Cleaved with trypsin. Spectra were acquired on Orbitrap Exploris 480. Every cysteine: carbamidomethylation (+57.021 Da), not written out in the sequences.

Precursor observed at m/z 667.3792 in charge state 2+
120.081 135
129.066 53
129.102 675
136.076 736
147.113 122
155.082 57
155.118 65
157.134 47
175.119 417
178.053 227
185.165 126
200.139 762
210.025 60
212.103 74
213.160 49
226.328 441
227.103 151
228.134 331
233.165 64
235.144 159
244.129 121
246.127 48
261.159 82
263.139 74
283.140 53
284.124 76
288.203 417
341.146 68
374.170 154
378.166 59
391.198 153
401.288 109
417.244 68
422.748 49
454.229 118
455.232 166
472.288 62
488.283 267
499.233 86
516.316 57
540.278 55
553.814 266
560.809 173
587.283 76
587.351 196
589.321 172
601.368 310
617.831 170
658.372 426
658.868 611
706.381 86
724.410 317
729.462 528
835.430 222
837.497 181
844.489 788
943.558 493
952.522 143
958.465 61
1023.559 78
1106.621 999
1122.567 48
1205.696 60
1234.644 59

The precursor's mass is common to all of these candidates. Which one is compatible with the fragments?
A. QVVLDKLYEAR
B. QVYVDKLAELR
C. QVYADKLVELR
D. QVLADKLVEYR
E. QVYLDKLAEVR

QVYVDKLAELR (B). Compare the matched b and y ions: 5 for A, 14 for B, 11 for C, 5 for D and 9 for E.

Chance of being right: 0.99
Marked peaks: 175.119 = y1 | 288.203 = y2 | 417.244 = y3 | 488.283 = y4 | 601.368 = y5 | 729.462 = y6 | 844.489 = y7 | 422.748 = y7²⁺ | 943.558 = y8 | 1106.621 = y9 | 553.814 = y9²⁺ | 1205.696 = y10 | 228.134 = b2 | 391.198 = b3 | 374.170 = b3-NH3 | 587.283 = b5-H2O | 200.139 = a2 | 658.372 = prec-H2O²⁺ | 658.868 = prec-NH3²⁺ | 235.144 = internal VY-CO | 244.129 = internal DK | 263.139 = internal VY | 378.166 = internal YVD | 136.076 = imm. Y